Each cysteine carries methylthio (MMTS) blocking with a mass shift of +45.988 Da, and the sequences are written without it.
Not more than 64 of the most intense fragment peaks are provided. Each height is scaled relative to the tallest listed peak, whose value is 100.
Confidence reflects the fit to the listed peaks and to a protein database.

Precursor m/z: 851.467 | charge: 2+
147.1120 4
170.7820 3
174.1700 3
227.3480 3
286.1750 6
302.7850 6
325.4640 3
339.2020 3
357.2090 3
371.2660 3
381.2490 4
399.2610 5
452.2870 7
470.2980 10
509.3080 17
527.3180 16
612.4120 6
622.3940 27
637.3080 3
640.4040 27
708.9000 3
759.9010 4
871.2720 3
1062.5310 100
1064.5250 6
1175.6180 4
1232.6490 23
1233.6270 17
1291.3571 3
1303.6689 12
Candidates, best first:
#1 AITIAGIPQSIIECVK | 0.90
Formula: C75H132N18O22S2
Theoretical neutral mass: 1700.9205 Da
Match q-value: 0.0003
From protein: Poly(rC)-binding protein 2 (PCBP2, Q15366)
Organism: Homo sapiens
Neutral mass: 1700.919 Da
Marked peaks:
147.1120 4 y1
170.7820 3 ?
174.1700 3 ?
227.3480 3 ?
286.1750 6 b3
302.7850 6 ?
325.4640 3 ?
339.2020 3 internal-IPQ
357.2090 3 ?
371.2660 3 a4
381.2490 4 b4-H2O
399.2610 5 b4
452.2870 7 b5-H2O
470.2980 10 b5
509.3080 17 b6-H2O
527.3180 16 b6
612.4120 6 a7
622.3940 27 b7-H2O
637.3080 3 y5
640.4040 27 b7
708.9000 3 ?
759.9010 4 ?
871.2720 3 ?
1062.5310 100 y9
1064.5250 6 ?
1175.6180 4 y10
1232.6490 23 y11
1233.6270 17 ?
1291.3571 3 ?
1303.6689 12 y12

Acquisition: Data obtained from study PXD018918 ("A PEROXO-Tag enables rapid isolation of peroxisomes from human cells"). In terms of species, the sample is from Homo sapiens. Sample details: strain: HEK293T; material: whole-cell lysate; extract: none (whole-cell digest); pool: Control-PEROXO and HA-PEROXO cells combined, high pH fractionated. Proteins were subjected to digestion with trypsin. The instrument was Q Exactive HF-X.